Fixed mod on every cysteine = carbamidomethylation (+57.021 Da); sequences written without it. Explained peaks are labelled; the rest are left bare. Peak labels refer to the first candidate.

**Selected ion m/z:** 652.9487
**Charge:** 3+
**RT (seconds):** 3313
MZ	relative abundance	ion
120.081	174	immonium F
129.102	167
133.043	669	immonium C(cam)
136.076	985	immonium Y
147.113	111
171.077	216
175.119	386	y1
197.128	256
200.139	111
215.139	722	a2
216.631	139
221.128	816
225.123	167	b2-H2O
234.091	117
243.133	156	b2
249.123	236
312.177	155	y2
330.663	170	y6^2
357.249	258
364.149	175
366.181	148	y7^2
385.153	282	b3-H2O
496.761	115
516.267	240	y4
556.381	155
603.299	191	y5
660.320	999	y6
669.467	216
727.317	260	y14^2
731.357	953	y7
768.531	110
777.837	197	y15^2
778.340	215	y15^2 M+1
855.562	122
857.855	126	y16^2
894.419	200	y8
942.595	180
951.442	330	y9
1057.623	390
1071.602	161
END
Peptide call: ELCTGQN(-17.03)GYGYAGSGFHR
Reliability: 55%
Alternatives: ELCTGQ(-17.03)NGYGYAGSGFHR - 15%
The fragments leave the site open.
Neutral mass: 1955.824 Da

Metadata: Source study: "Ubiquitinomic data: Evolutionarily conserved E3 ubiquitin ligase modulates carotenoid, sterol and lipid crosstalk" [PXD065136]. The sample was obtained from Phaffia rhodozyma. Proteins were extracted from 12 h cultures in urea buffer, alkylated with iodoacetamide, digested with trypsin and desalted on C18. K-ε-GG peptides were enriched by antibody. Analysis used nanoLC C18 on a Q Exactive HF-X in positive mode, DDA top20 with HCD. Recorded for this sample: strain: CBS 6938; genotype: wild type; material: cells; time: 12 h culture; extract: K-ε-GG ubiquitin remnant peptide enrichment. The protease here was trypsin. Spectra were recorded on Q Exactive HF-X using HCD fragmentation.